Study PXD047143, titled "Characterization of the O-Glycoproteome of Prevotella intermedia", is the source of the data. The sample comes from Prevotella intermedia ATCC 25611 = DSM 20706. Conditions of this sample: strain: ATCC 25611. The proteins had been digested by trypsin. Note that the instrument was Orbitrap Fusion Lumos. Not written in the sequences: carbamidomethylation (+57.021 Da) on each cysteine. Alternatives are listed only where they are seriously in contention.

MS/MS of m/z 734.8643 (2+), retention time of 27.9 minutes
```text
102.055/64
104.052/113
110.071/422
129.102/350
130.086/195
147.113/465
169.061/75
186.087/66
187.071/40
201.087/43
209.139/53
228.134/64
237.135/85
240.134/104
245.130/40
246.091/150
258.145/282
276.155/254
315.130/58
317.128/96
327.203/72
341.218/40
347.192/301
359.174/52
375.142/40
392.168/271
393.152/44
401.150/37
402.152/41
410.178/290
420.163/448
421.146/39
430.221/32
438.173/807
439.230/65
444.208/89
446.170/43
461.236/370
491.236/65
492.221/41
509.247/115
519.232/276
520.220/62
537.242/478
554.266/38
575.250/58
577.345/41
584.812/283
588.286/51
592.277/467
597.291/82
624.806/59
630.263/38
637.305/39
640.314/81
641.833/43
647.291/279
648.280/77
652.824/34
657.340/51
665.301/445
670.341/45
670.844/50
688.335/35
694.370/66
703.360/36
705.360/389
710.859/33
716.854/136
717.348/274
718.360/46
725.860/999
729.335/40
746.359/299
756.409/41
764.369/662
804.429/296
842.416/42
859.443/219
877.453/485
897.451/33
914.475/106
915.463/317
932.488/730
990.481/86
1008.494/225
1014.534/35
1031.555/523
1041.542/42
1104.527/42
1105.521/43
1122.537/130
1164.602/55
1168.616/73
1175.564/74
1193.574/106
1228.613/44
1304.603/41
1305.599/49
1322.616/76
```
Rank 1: [Acetyl]-SGNHVQVIMNAEK
Estimated confidence: 0.90
Other candidates: -
Elemental formula: C61H101N19O21S
Backbone bonds with an ion: 12 of 12
Precursor neutral mass: 1467.714 Da
Residues the ladder does not order: none
What each peak is: y1 147.113, y2 276.155, y3 347.192, y4 461.236, y5 592.277, y6 705.360, y7 804.429, y8 932.488, y9 1031.555, y10 1168.616, y10++ 584.812, y11++ 641.833, y12++ 670.341, b2 187.071, b4 438.173, b5 537.242, b6 665.301, b7 764.369, b8 877.453, b8++ 439.230, b9 1008.494, b10 1122.537, b11 1193.574, b11++ 597.291, b12 1322.616, y1-H2O 129.102, y1-NH3 130.086, y2-H2O 258.145, y4-NH3 444.208, y5-NH3 575.250, y6-NH3 688.335, y8-H2O 914.475, y8-NH3 915.463, y9-NH3 1014.534, b2-H2O 169.061, b4-H2O 420.163, b4-NH3 421.146, b5-H2O 519.232, b5-NH3 520.220, b6-H2O 647.291, b6-NH3 648.280, b7-H2O 746.359, b8-H2O 859.443, b8-H2O++ 430.221, b9-H2O 990.481, b10-H2O 1104.527, b11-H2O 1175.564, b11-H2O++ 588.286, b12-H2O 1304.603, b12-NH3 1305.599, a1 102.055, a4 410.178, a5 509.247, a6 637.305, precursor-H2O++ 725.860, internal NA 186.087, internal AE 201.087, internal HV-CO 209.139, internal VQ 228.134, internal HV 237.135, internal IM 245.130, internal MN 246.091, internal NAE 315.130, internal MNA 317.128, internal VQV 327.203, internal QVI 341.218, internal IMN 359.174, internal MNAE 446.170, imm M 104.052, imm H 110.071, y12++ iso1 670.844, b10-H2O iso1 1105.521